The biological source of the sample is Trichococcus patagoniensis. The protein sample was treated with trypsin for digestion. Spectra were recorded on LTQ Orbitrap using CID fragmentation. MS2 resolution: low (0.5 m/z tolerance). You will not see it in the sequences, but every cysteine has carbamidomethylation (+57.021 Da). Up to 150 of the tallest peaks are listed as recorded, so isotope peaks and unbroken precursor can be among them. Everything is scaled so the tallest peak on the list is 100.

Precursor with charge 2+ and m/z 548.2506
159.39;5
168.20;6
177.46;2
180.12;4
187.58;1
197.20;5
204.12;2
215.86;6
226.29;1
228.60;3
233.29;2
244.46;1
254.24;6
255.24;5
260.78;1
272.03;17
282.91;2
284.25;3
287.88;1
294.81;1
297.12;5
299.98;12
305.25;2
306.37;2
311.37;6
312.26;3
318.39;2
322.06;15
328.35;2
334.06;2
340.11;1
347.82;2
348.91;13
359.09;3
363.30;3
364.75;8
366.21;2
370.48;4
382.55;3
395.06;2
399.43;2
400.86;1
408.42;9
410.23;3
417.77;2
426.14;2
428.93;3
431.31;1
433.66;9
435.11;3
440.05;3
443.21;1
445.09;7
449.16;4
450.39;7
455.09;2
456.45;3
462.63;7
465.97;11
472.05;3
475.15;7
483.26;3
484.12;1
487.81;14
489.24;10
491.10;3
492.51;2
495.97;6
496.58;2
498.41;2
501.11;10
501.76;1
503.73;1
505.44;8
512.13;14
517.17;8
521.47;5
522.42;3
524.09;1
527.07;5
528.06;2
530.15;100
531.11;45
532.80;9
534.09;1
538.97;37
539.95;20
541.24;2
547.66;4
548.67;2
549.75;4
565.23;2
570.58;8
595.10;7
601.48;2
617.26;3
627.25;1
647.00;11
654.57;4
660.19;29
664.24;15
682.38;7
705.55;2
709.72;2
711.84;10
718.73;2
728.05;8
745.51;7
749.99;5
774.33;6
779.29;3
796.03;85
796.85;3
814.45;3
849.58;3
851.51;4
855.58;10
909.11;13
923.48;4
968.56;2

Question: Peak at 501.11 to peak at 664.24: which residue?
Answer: Measured gap 163.13 versus residue mass 163.06: a match to tyrosine (Y).

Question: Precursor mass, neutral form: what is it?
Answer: First m/z − 1.00728, then × 2: 1094.487 Da.

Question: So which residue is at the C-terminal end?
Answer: H, histidine.

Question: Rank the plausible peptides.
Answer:
#1 WLNSYFEH - very likely, 90%

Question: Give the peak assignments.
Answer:
a2: 272.03
b2: 299.98
b4: 501.11
parent-H2O++: 538.97
y4: 595.10
b5-NH3: 647.00
b5: 664.24
y6: 796.03
y6 13C: 796.85
y7: 909.11